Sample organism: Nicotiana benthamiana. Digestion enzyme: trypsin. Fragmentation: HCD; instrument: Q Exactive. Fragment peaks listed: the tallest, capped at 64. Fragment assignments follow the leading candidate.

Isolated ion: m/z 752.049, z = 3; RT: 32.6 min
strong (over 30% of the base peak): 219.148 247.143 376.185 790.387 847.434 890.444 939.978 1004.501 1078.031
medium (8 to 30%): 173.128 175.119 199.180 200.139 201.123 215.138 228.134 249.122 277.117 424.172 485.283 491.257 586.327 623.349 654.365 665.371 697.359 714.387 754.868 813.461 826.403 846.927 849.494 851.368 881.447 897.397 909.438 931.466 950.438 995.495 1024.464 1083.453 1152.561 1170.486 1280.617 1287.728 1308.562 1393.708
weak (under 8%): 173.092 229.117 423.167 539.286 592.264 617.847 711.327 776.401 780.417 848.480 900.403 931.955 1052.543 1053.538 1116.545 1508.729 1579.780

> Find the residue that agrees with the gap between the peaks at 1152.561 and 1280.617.
Here the gap is 128.056, a match for glutamine (Q) with its residue mass of 128.059.

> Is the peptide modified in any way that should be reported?
The answer is no.

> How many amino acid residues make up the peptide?
Its length is 19 residues.

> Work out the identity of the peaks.
* 665.371 = y5+
* 909.438 = y7+ +ED
* 1024.464 = y8+ +D
* 1152.561 = y9+ +K
* 1280.617 = y10+ +Q
* 1393.708 = y11+ +L
* 697.359 = y11++
* 1508.729 = y12+ +D
* 754.868 = y12++
* 790.387 = y13++ +A
* 846.927 = y14++ +L
* 890.444 = y15++ +S
* 939.978 = y16++ +V
* 1004.501 = y17++ +E
* 1078.031 = y18++ +F
* 247.143 = b2+ +VF
* 376.185 = b3+ +E
* 881.447 = y15-H2O++
* 931.466 = y16-NH3++
* 995.495 = y17-H2O++
* 219.148 = a2+
* 173.128 = internal-SL-CO
* 201.123 = internal-SL
* 229.117 = internal-EV
* 249.122 = internal-FE-CO
* 277.117 = internal-FE
* 847.434 = y14++ 13C

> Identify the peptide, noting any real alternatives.
#1 VFEVSLADLQKDEDQSFRK (confidence 99%)

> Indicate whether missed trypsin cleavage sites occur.
The peptide has 2, after K11 and R18.

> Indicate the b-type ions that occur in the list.
b2 and b3.